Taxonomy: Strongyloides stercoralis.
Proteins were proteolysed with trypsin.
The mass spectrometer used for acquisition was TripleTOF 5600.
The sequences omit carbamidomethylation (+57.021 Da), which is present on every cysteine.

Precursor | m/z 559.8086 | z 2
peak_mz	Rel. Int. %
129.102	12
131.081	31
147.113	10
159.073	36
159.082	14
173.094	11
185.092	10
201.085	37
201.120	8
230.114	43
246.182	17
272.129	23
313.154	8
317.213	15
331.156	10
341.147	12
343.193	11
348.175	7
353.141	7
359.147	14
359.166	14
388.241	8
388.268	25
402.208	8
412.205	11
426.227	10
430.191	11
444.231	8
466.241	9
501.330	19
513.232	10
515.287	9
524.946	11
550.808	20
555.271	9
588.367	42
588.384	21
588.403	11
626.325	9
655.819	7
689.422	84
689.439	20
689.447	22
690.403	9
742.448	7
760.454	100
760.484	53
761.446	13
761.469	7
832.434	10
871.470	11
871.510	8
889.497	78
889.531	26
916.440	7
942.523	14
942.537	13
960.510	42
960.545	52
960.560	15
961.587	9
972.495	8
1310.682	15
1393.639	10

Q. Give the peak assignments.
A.
129.102: y1-H2O
131.081: a2
147.113: y1
201.085: int(AE)
230.114: b3
246.182: y2
317.213: y3
341.147: b4-H2O
430.191: b5
501.330: y5
513.232: b6-H2O
550.808: precursor-H2O 2+
588.367: y6
689.422: y7
742.448: y8-H2O
760.454: y8
889.497: y9
942.523: y10-H2O
960.545: y10
972.495: b11

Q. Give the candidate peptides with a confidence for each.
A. SAAEATSLAAVK
Probability correct: 0.99

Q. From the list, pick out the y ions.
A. y1, y2, y3, y5, y6, y7, y8, y9 and y10.

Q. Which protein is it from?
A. ATP synthase subunit b (A0A0K0DU50), residues 207 to 218.

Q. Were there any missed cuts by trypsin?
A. No, none.

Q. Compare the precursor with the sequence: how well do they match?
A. Theoretical m/z = 559.8062, thus error = +4.2 ppm.